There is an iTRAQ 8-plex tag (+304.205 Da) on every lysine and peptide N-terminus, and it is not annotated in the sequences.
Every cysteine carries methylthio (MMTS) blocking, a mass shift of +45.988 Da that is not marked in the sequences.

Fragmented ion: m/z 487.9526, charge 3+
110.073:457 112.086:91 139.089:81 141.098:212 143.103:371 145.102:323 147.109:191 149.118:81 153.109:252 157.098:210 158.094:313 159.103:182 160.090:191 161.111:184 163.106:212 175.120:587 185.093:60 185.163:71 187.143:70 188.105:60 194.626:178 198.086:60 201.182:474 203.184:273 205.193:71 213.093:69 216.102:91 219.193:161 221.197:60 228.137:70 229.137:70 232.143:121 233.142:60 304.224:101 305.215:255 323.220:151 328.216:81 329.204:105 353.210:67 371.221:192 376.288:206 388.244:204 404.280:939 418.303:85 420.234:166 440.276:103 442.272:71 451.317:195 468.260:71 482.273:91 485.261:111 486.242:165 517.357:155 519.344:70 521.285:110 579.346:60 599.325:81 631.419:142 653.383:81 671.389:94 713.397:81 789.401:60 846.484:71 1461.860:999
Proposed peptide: VLNTNIDGRR
Assignment confidence: 98%
Lower-ranked matches: none found
Precursor mass error: -0.4 ppm | Matched intensity: 42% | Backbone bonds with an ion: 6 of 9 | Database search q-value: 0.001 | Organism: Homo sapiens | Precursor neutral mass: 1460.836 Da
Annotation: prec at 1461.86, b1 at 404.28, y1 at 175.12, y1-NH3 at 158.09, tag ion at 305.22, a1 at 376.29, y3 at 388.24, y3-NH3 at 371.22, y3++ at 194.63, y4-NH3 at 486.24, b2 at 517.36, b3 at 631.42, y4-H2O at 485.26, y9-NH3++ at 521.29, prec-NH3+++ at 482.27, y5-NH3 at 599.33, b5 at 846.48

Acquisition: Species sampled: Homo sapiens. Recorded for this sample: strain: Calu-3; material: cells. Protein cleavage by trypsin. The data come from TripleTOF 5600.